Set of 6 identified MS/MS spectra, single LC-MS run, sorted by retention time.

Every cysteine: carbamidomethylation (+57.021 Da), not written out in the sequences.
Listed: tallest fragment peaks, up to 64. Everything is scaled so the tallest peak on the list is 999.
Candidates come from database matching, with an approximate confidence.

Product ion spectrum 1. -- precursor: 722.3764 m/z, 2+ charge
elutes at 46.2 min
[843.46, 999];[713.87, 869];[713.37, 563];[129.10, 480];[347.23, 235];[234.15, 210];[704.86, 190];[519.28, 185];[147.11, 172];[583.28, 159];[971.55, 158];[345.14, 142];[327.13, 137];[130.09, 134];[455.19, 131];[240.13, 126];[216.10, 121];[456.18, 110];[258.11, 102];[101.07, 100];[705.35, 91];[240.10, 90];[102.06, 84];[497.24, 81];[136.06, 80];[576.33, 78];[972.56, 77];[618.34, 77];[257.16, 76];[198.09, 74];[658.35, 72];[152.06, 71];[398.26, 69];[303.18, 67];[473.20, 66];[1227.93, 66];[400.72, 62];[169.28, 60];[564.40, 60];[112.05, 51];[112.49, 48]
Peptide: QSEQKPQVGDLSK
Assignment confidence: firm
Alternative assignments: none in contention
Cleavages seen: 10 of 12
Stretches of unproven order: P6-Q7, G9-D10
Ions assigned:
147.11  y1
234.15  y2
347.23  y3
519.28  y5
618.34  y6
843.46  y8
971.55  y9
658.35  y12(2+)
216.10  b2
345.14  b3
473.20  b4
129.10  y1-H2O
130.09  y1-NH3
198.09  b2-H2O
327.13  b3-H2O
455.19  b4-H2O
456.18  b4-NH3
583.28  b5-H2O
101.07  a1
713.37  prec-H2O(2+)
713.87  prec-NH3(2+)
240.10  int EQ-H2O
257.16  int QK
258.11  int EQ
497.24  int PQVGD
102.06  imm(E)

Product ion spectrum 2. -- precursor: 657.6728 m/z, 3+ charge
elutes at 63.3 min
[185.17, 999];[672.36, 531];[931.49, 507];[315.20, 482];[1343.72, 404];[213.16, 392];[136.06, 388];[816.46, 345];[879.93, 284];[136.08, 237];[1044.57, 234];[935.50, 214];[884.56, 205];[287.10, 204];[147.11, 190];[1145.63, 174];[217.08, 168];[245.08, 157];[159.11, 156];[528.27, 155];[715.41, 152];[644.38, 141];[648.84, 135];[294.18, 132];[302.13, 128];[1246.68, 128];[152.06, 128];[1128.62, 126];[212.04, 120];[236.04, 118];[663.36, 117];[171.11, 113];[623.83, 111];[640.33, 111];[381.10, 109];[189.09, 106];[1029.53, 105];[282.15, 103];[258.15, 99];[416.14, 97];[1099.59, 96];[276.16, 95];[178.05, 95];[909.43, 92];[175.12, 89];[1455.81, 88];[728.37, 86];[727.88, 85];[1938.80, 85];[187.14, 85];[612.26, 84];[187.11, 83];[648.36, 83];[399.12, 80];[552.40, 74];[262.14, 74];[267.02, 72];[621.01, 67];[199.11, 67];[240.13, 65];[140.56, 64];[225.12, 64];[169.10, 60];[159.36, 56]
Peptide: VLGNDEPTTIDTANSKPAK
Assignment confidence: firm
Alternative assignments: none in contention
Cleavages seen: 11 of 18
Stretches of unproven order: V1-L2, G3-E6, N14-K16, P17-A18
Ions assigned:
147.11  y1
315.20  y3
644.38  y6
715.41  y7
816.46  y8
931.49  y9
1044.57  y10
1145.63  y11
1246.68  y12
623.83  y12(2+)
1343.72  y13
672.36  y13(2+)
879.93  y17(2+)
213.16  b2
663.36  y13-H2O(2+)
727.88  y14-H2O(2+)
728.37  y14-NH3(2+)
909.43  b9-H2O
185.17  a2
169.10  int PA
171.11  int LG
189.09  int DT-CO
199.11  int PT
217.08  int DT
245.08  int DE
287.10  int GND
416.14  int GNDE
528.27  int PTTID

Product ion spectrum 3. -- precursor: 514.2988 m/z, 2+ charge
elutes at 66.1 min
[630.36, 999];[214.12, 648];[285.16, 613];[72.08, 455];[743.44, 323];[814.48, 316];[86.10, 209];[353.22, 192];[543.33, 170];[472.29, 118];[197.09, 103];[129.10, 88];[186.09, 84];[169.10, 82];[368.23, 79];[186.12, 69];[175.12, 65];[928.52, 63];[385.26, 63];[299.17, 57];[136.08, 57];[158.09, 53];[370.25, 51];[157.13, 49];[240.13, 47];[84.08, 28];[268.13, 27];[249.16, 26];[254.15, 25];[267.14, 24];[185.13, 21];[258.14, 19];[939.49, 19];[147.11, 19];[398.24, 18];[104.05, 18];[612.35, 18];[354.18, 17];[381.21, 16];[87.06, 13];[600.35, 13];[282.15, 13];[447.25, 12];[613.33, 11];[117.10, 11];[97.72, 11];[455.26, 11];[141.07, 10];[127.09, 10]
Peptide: NVAVELLNR
Assignment confidence: good
Alternative assignments: none in contention
Cleavages seen: 3 of 8
Stretches of unproven order: N1-V2, V4-N8
Ions assigned:
175.12  y1
743.44  y6
814.48  y7
214.12  b2
285.16  b3
158.09  y1-NH3
197.09  b2-NH3
267.14  b3-H2O
268.13  b3-NH3
87.06  a1
186.12  a2
72.08  imm(V)
86.10  imm(L/I)

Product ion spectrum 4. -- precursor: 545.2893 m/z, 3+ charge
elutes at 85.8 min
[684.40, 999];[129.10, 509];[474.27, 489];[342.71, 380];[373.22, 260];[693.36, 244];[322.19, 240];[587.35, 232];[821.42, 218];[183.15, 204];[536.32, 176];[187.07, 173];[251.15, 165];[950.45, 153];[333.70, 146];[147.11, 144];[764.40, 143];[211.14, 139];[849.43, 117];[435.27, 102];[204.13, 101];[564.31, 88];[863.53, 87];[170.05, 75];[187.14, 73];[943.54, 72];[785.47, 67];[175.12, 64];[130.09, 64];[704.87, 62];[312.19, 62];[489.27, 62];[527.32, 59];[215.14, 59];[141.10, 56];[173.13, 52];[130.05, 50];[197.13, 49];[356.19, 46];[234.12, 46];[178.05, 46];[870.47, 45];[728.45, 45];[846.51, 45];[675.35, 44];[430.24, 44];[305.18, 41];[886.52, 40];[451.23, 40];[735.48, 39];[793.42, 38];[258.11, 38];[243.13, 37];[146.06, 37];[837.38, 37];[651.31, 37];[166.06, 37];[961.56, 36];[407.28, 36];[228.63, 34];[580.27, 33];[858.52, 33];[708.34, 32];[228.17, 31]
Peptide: IHAIEEAGEPLTPTR
Assignment confidence: firm
Alternative assignments: none in contention
Cleavages seen: 12 of 14
Stretches of unproven order: I1-H2, P13-T14
Ions assigned:
175.12  y1
373.22  y3
474.27  y4
587.35  y5
684.40  y6
342.71  y6(2+)
870.47  y8
251.15  b2
322.19  b3
435.27  b4
564.31  b5
693.36  b6
764.40  b7
821.42  b8
950.45  b9
356.19  y3-NH3
228.63  y4-H2O(2+)
333.70  y6-H2O(2+)
675.35  b6-H2O
407.28  a4
536.32  a5
793.42  a8
183.15  int PL-CO
187.07  int GE
187.14  int LT-CO
197.13  int LT-H2O
211.14  int PL
215.14  int LT
243.13  int IE
258.11  int EAG
312.19  int PLT
451.23  int HAIE

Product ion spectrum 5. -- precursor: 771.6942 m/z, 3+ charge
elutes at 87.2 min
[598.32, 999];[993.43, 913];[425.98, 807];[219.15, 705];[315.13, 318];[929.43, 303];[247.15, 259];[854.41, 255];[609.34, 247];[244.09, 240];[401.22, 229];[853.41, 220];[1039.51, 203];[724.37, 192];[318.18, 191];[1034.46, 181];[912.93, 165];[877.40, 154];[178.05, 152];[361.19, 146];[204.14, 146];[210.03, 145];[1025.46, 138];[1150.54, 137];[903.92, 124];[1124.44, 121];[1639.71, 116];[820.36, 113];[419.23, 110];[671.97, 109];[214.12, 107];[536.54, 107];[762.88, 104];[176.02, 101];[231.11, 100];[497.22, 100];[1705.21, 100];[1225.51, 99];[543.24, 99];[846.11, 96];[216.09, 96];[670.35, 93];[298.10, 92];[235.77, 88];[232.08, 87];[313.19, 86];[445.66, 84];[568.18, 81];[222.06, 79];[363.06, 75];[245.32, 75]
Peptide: FVNEALDNNEQSVEDYKNGK
Assignment confidence: good
Alternative assignments: none in contention
Cleavages seen: 9 of 19
Stretches of unproven order: F1-V2, E4-L6, D7-Q11, S12-V13, Y16-K17, G19-K20
Ions assigned:
204.14  y2
318.18  y3
609.34  y5
724.37  y6
853.41  y7
1039.51  y9
1639.71  y14
820.36  y14(2+)
247.15  b2
361.19  b3
1150.54  y10-NH3
903.92  y16-NH3(2+)
1025.46  y18-NH3(2+)
219.15  a2
315.13  int NEA

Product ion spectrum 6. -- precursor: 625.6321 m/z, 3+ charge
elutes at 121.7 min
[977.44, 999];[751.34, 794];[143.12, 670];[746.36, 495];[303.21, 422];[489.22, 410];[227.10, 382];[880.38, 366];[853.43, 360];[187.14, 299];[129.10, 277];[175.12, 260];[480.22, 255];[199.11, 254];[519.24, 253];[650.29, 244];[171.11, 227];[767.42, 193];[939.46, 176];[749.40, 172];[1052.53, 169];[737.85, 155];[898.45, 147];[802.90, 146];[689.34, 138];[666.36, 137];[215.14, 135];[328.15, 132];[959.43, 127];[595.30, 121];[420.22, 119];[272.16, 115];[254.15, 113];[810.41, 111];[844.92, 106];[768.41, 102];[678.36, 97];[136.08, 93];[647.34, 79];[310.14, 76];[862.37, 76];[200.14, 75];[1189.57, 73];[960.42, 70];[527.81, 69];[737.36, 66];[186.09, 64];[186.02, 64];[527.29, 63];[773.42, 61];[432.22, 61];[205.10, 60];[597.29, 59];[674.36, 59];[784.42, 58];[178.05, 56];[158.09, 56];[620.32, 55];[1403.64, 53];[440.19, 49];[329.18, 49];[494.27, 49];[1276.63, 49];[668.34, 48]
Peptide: GYKAVFTMPETMSQER
Assignment confidence: firm
Alternative assignments: none in contention
Cleavages seen: 9 of 15
Stretches of unproven order: G1-A4, V5-F6, M12-S13, Q14-E15
Ions assigned:
175.12  y1
432.22  y3
650.29  y5
751.34  y6
880.38  y7
977.44  y8
489.22  y8(2+)
420.22  b4
666.36  b6
767.42  b7
898.45  b8
158.09  y1-NH3
862.37  y7-H2O
959.43  y8-H2O
960.42  y8-NH3
480.22  y8-H2O(2+)
749.40  b7-H2O
199.11  int PE-CO
200.14  int KA
227.10  int PE
310.14  int PET-H2O
328.15  int PET
136.08  imm(Y)
Likely co-fragmented peptide: GITINTSHIEYQTDKR, charge 3, m/z 625.99; its peaks: b2 171.11, b3 272.16, y2 303.21, y5 647.34, y6 810.41, y7 939.46, y8 1052.53, y10 1276.63

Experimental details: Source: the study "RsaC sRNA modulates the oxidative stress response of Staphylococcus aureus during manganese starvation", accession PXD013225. Biological source: Staphylococcus aureus. Sample details: material: cytoplasmic proteins; method: label-free nanoLC-MS/MS. The digesting enzyme was trypsin.